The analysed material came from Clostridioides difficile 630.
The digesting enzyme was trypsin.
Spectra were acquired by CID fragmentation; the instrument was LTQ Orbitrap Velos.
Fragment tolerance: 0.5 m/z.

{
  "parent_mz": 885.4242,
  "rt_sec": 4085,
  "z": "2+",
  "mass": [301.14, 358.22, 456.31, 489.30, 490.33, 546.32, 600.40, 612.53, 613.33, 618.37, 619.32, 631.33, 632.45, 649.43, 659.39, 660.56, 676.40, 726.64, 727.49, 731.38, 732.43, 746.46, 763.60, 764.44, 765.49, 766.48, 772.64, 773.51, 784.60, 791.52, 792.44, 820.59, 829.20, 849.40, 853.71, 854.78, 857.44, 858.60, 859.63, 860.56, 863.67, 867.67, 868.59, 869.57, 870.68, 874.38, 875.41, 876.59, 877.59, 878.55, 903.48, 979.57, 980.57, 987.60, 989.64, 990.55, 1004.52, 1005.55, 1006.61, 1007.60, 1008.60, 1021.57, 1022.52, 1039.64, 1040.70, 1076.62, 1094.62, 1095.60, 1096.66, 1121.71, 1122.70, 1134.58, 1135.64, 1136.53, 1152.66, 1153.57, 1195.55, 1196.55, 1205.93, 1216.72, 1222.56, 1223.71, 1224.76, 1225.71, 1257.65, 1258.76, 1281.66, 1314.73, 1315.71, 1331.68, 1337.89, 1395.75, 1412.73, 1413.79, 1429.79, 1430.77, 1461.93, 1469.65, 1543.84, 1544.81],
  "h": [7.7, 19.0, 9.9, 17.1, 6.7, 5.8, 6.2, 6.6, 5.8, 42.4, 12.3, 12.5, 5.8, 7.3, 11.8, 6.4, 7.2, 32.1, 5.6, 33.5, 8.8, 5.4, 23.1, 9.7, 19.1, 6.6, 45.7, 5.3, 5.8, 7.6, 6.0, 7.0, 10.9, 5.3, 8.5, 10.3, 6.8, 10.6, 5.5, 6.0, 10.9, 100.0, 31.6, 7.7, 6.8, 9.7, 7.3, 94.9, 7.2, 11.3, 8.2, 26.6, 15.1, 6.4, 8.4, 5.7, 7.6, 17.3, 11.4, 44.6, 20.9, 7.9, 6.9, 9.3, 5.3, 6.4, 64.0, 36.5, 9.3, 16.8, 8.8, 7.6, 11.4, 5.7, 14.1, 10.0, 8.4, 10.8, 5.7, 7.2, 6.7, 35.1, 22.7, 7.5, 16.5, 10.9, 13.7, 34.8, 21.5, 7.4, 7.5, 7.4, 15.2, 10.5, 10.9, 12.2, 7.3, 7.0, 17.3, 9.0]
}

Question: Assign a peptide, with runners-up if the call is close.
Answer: LLNDGYDTFIEMGPGK
P(correct): 99%

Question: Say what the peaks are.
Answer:
y3 301.14
y4 358.22
b4 456.31
y5 489.30
y6-H2O 600.40
y6 618.37
y6 isotope 619.32
b6-NH3 659.39
b6-NH3 isotope 660.56
b6 676.40
y7 731.38
y7 isotope 732.43
y14++ 772.64
b7 791.52
y15++ 829.20
y8-H2O 860.56
b8-H2O 874.38
p-H2O++ 876.59
y8 878.55
y9 979.57
y9 isotope 980.57
b9-H2O 1021.57
b9 1039.64
b9 isotope 1040.70
y10-H2O 1076.62
y10 1094.62
y10 isotope 1095.60
b10-H2O 1134.58
b10-NH3 1135.64
b10-NH3 isotope 1136.53
b10 1152.66
b10 isotope 1153.57
y11 1257.65
y11 isotope 1258.76
b11 1281.66
y12 1314.73
y12 isotope 1315.71
b12-NH3 1395.75
b12 1412.73
b12 isotope 1413.79
y13 1429.79
b13 1469.65
y14 1543.84
y14 isotope 1544.81

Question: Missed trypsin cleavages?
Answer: Zero.